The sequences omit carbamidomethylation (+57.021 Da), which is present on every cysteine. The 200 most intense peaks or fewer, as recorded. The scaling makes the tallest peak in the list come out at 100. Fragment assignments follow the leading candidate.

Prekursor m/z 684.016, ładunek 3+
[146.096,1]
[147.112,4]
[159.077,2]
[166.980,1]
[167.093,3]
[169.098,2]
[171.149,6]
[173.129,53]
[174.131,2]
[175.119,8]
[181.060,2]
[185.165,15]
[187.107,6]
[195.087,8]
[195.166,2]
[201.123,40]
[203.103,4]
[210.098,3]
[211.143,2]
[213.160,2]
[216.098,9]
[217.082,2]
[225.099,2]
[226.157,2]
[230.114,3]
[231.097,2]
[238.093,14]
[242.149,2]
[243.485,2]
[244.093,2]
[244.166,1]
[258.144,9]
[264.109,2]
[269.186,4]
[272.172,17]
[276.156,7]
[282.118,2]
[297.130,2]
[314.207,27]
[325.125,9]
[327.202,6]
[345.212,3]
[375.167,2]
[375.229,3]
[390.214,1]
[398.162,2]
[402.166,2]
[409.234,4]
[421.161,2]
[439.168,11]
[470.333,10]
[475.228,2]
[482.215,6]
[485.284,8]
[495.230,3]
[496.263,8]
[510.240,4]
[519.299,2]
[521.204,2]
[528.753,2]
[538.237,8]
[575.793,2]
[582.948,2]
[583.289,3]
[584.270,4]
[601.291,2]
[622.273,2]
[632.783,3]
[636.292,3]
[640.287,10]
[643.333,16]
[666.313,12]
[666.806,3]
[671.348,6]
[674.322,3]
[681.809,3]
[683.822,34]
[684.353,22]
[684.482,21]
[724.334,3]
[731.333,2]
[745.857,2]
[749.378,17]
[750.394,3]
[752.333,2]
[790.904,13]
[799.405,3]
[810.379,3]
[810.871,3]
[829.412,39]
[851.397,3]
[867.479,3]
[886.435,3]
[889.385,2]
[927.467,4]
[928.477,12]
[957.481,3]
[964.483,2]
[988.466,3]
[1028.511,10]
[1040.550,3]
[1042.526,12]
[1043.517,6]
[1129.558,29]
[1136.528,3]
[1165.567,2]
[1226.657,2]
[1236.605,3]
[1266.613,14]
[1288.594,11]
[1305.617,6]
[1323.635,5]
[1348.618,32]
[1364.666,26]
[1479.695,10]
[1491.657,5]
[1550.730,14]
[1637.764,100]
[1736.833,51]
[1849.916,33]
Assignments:
147.112	y1
159.077	internal SA
169.098	internal VS-H2O
173.129	a2
174.131	a2 isotope
185.165	internal LV-CO
187.107	internal VS
201.123	b2
213.160	internal LV
216.098	internal DQ-CO
244.093	internal DQ
258.144	y2-H2O
276.156	y2
314.207	b3
375.167	internal PNY
375.229	y3
583.289	y10(2+)
674.322	y12-NH3(2+)
749.378	y6
810.379	y15-H2O(2+)
810.871	y15-NH3(2+)
829.412	b16-H2O(2+)
886.435	y7
957.481	y8
1028.511	y9
1165.567	y10
1236.605	y11
1364.666	y12
1479.695	y13
1550.730	y14
1637.764	y15
1736.833	y16
1849.916	y17
Best match: SLLVSADQAHAAHPNYVEK (near certain)
Modifications: none
Molecular formula: C90H140N26O29
Matched intensity: 49%
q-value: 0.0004

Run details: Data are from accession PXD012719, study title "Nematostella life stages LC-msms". Biological source: Nematostella vectensis. Cleavage enzyme: trypsin. The spectra were recorded on Q Exactive. The software merged each recognised isotope cluster into one peak at charge 1.